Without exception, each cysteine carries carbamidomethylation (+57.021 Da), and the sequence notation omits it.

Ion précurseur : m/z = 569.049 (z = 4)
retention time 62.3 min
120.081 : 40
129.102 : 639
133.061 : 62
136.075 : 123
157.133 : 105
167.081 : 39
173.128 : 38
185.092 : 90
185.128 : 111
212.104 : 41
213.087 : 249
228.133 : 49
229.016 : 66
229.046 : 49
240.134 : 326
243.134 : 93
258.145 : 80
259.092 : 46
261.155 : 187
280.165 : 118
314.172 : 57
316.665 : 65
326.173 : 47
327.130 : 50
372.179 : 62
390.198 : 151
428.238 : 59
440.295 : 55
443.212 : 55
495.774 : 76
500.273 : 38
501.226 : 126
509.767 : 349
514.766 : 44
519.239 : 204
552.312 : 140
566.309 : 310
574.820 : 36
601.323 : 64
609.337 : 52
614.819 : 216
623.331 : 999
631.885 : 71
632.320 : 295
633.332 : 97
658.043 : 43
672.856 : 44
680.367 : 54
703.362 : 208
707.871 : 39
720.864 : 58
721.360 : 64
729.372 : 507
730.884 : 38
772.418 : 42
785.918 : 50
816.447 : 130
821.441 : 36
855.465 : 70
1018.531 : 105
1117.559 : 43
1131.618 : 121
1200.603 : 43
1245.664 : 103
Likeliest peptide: KEQERLAYINPDLALEEKN (confidence 0.99)
Modifications: none
Elemental formula: C99H161N27O34
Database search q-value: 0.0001
Source protein: Stress-induced-phosphoprotein 1 (STIP1, P31948)
Residues: 347-365
Order taken from the database: K1-E2, Q3-A7, P11-D12
Fragment assignments: 133.061: y1+ | 136.075: imm. Y | 157.133: int LA-CO | 185.092: b3-NH3++ | 185.128: int LA | 212.104: int NP | 213.087: int PD | 228.133: int IN | 240.134: b2-H2O+ | 243.134: int LE | 258.145: b2+ | 259.092: int EE | 261.155: y2+ | 314.172: int ALE | 316.665: y5++ | 326.173: int PDL | 327.130: int NPD | 372.179: int LEE | 390.198: y3+ | 428.238: b7++ | 443.212: int ALEE | 500.273: int LEEK | 501.226: y4-H2O+ | 509.767: b8++ | 514.766: y9++ | 519.239: y4+ | 566.309: b9++ | 614.819: b10-NH3++ | 623.331: b10++ | 632.320: y5+ | 703.362: y6+ | 720.864: b12-NH3++ | 721.360: b12-NH3++ isotope | 729.372: b12++ | 785.918: b13++ | 816.447: y7+ | 821.441: b14++ | 855.465: b7+ | 1018.531: b8+ | 1131.618: b9+ | 1245.664: b10+

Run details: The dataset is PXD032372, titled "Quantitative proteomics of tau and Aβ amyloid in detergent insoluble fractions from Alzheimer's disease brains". The sample comes from Homo sapiens. Sample conditions: material: frontal cortex; clinical group: Alzheimer's disease. The peptides result from digestion with Lys-N. Acquisition details: instrument Orbitrap Eclipse, fragmentation HCD.